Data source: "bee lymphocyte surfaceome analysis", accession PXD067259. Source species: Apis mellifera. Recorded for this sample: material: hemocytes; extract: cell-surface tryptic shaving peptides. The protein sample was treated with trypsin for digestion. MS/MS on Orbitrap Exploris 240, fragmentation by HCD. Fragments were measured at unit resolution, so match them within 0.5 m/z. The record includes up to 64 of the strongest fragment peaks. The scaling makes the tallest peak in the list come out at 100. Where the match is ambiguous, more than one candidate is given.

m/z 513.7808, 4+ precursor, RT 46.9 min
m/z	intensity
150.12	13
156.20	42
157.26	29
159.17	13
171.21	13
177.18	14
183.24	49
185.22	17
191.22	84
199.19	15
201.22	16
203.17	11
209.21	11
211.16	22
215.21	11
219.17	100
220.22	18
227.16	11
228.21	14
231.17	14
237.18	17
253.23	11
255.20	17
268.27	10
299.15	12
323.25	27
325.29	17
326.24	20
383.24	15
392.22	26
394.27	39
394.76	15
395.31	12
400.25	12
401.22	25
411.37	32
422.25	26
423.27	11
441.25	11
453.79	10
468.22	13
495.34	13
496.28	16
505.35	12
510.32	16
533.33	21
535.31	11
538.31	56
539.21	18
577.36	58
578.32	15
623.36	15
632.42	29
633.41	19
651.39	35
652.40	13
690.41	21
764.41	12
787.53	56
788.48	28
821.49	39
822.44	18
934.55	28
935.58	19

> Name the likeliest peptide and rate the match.
FALPTSDHILGLPIGQHVH
Assignment confidence: 99%
Other possibilities: none

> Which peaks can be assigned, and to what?
156.20: y1 +H; 255.20: y2 +V; 392.22: y3 +H; 577.36: y5 +GQ; 690.41: y6 +I; 787.53: y7 +P; 394.27: y7++; 219.17: b2 +FA; 237.18: y2-H2O; 411.37: b4-H2O; 191.22: a2; 578.32: y5 isotope; 788.48: y7 isotope